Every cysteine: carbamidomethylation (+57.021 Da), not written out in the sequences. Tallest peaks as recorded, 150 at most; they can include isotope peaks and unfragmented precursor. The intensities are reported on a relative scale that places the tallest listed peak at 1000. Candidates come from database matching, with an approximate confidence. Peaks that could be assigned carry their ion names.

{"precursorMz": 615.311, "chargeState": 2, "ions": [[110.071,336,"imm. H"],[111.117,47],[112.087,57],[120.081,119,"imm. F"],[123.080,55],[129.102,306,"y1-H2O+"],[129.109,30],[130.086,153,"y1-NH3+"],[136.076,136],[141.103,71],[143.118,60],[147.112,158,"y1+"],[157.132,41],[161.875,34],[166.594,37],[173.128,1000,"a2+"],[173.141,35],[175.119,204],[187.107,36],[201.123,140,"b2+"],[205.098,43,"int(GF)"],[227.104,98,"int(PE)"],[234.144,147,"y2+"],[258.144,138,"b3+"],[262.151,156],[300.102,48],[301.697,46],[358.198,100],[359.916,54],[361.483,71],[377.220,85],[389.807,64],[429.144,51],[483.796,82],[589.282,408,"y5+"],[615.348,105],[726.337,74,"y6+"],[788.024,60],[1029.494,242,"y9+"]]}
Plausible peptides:
1. SIGFVHPEESK (0.99)
Share of listed intensity explained: 66%
Bond coverage: 6 of 10
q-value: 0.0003
Precursor neutral mass: 1228.607 Da
Order not fixed by the main ion series: S1-I2, F4-V5, P7-E9

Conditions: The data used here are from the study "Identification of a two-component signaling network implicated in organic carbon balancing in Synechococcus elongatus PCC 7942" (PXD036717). Species sampled: Synechococcus elongatus PCC 7942 = FACHB-805. Experimental condition: strain: PCC 7942; material: cells; genotype: sucrose export strain (CscB-SPS); extract: streptavidin-enriched biotinylated proteins; comparison: RpaA-APEX2 bait versus parent strain without fusion. The digest was prepared with trypsin. The experiment used Q Exactive as its mass spectrometer. Processing: isotope clusters collapsed and converted to charge 1; other peaks left as measured.